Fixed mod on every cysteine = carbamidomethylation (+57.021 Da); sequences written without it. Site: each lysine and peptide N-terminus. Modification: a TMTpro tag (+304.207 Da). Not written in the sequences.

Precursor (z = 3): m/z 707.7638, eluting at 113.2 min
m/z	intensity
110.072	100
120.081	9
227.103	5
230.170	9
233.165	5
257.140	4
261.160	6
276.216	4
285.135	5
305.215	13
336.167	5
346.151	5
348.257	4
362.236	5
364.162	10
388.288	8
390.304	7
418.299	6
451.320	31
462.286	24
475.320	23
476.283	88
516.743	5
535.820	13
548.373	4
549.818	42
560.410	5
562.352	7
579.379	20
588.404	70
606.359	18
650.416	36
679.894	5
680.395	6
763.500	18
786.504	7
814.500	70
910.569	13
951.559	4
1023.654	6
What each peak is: y1 +K 451.320, y2 +Q 579.379, y3 +A 650.416, y4 +L 763.500, y5 +F 910.569, y6 +L 1023.654, b1 +G 362.236, b2 +L 475.320, b3 +L 588.404, b5 +PE 814.500, b6 +H 951.559, b6²⁺ 476.283, b7²⁺ +F 549.818, b8²⁺ +L 606.359, b9²⁺ +F 679.894, y2-NH3 562.352, a3 560.410, a5 786.504, internal-PE 227.103, internal-FL-CO 233.165, internal-HF-CO 257.140, internal-FL 261.160, internal-HF 285.135, internal-PEH-H2O 346.151, internal-PEH 364.162, Imm-H 110.072, Imm-F 120.081, intact tag 305.215, b9²⁺+i 680.395
Candidate: GLLPEHFLFLAQK
Conf.: almost certain
Other candidates: n/a
Formula: C90[13C]14H163N19[15N]4O23 | Mass error: +2.5 ppm | Share of listed intensity explained: 88% | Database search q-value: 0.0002

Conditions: Experimental condition: organism: Homo sapiens; influenza A virus; strain: A549; material: cells; fraction: F14. Digestion enzyme: trypsin. Fragmentation: HCD.